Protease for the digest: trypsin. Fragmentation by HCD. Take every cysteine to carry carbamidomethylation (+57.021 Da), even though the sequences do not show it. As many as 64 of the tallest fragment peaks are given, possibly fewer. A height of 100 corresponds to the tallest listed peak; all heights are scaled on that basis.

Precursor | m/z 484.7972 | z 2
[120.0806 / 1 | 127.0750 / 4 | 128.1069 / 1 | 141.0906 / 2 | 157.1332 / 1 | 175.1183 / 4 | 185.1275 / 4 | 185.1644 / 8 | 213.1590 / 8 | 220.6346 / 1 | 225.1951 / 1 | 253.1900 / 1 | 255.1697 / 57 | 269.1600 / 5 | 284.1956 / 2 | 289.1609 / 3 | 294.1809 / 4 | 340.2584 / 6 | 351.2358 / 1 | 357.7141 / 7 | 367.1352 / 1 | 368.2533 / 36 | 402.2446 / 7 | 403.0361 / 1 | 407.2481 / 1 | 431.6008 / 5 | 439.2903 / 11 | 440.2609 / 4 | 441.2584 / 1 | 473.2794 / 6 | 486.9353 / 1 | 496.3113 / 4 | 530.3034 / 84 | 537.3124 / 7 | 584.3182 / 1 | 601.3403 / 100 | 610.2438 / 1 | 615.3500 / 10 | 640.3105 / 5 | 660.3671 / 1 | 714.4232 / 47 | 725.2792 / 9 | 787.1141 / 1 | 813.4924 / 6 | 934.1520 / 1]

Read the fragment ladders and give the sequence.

Precursor record: m/z 484.7972 | charge 2+ | neutral mass 967.580 Da.

y ions read from the C-terminal end; the starting point is water plus a proton (19.018):
y1 175.1183: +156.1005 = R
y2 289.1609: +114.0426 = N
y3 402.2446: +113.0837 = L/I
y4 473.2794: +71.0348 = A
y5 530.3034: +57.0240 = G
y6 601.3403: +71.0369 = A
y7 714.4232: +113.0829 = L/I
y8 813.4924: +99.0692 = V
MH+ exceeds the last y ion by 155.09, corresponding to L/I with the terminal +42.01

b ladder (N-terminus first), start = proton (1.007):
b ion 255.1697: +254.1624 = a gap of unknown composition
b ion 368.2533: +113.0836 = L/I
b ion 439.2903: +71.0370 = A
b ion 496.3113: +57.0210 = G

It matches (+42.01)-LVIAGALNR, which is 967.581 Da by calculation. Note that the steps do not separate L from I.

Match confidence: 0.99
Matched peaks:
a1: 128.11
IA-CO internal: 157.13
y1: 175.12
IA internal: 185.13
VI-CO internal: 185.16
VI internal: 213.16
b2: 255.17
VIA internal: 284.20
y2: 289.16
a3: 340.26
y7 2+: 357.71
b3: 368.25
y3: 402.24
y8 2+: 407.25
b4: 439.29
y4: 473.28
b5: 496.31
y5: 530.30
y6-NH3: 584.32
y6: 601.34
y7: 714.42
y8: 813.49